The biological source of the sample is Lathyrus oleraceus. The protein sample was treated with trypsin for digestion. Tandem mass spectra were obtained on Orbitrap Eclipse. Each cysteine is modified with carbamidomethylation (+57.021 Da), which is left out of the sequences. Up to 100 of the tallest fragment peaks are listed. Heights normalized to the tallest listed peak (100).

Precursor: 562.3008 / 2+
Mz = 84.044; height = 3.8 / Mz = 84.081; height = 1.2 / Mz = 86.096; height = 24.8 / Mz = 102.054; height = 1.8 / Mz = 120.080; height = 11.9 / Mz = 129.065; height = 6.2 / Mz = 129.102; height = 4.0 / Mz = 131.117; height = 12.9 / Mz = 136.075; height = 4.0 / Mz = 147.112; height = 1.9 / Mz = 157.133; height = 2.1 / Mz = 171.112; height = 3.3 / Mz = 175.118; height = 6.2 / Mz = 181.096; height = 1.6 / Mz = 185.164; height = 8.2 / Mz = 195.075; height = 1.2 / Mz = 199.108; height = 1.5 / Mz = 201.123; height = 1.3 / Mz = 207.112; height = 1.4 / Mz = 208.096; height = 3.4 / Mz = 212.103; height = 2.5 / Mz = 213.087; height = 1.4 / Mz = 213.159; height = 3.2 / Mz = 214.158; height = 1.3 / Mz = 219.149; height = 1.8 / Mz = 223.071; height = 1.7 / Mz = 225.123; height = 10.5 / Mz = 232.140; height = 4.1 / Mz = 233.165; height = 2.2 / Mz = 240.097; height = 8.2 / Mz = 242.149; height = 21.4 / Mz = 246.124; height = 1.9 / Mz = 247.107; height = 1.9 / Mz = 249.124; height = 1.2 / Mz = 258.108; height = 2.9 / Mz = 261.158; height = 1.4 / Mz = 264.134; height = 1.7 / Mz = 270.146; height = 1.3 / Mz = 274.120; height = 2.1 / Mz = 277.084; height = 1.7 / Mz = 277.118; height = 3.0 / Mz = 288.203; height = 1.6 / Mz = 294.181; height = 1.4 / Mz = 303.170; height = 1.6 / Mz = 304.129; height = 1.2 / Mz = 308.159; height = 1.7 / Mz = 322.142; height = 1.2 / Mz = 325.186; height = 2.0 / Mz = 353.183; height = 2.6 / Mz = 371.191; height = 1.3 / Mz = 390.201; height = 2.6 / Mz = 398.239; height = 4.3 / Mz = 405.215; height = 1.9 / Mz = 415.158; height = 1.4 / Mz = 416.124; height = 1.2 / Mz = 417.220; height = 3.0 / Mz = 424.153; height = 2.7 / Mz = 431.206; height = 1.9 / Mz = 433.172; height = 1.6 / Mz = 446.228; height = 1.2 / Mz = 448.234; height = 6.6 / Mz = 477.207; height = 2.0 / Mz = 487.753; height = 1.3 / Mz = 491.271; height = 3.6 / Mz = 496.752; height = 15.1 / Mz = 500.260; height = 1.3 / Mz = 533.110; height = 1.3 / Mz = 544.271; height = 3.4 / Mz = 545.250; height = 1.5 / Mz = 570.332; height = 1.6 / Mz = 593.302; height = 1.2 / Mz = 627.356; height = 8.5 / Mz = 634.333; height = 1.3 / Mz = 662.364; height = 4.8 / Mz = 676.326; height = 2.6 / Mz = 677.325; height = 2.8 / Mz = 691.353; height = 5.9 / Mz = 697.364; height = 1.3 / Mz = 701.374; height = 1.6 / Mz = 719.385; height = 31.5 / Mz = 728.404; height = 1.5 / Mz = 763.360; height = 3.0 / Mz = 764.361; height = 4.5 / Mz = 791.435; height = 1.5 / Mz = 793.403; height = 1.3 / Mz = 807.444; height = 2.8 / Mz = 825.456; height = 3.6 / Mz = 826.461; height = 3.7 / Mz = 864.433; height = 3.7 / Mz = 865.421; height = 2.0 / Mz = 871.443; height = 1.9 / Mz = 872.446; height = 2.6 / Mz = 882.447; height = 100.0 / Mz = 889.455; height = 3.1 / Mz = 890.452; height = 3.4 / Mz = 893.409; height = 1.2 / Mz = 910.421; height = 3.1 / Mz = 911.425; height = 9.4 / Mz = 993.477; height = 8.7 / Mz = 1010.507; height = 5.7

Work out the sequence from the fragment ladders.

Precursor record: m/z 562.3008 | charge 2+ | neutral mass 1122.587 Da.

The y ions, taken from the C-terminus, build up from water plus a proton (19.018):
y1 175.118: +156.100 = R
y2 288.203: +113.085 = L/I
y3 448.234: +160.031 = C(+57.02)
y5 662.364: +214.130 = a gap that could be L/I + T
y6 719.385: +57.021 = G
y7 882.447: +163.062 = Y
y8 1010.507: +128.060 = Q
What remains between the final y ion and the whole peptide (MH+)? 113.09 = L/I

b-ion series, N-terminus onward, starting at 1.007 (a proton):
b2 242.149: +241.142 = a gap that could be L/I + Q
b3 405.215: +163.066 = Y

Sequence with mass gaps: LQYG[214.130]CLR. Each L may be isoleucine.

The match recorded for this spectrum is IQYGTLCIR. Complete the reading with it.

214.130: TL, 214.132 by calculation
Its calculated mass is 1122.586 Da, and the precursor gives 1122.587.

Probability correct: 0.95
Annotation:
175.118 y1
288.203 y2
448.234 y3
662.364 y5
719.385 y6
882.447 y7
1010.507 y8
242.149 b2
405.215 b3
431.206 y3-NH3
701.374 y6-H2O
864.433 y7-H2O
865.421 y7-NH3
993.477 y8-NH3
496.752 y8-H2O^2+
225.123 b2-NH3
214.158 a2
274.120 internal LC
84.044 imm. Q-NH3
86.096 imm. L/I
136.075 imm. Y
Probable co-eluting peptide: EQIFEM[+15.9949]PTGGAAIM[+15.9949]R, charge 3, m/z 561.60; its peaks: b2 258.108, b3 371.191, y6 634.333, y7 691.353, y9 889.455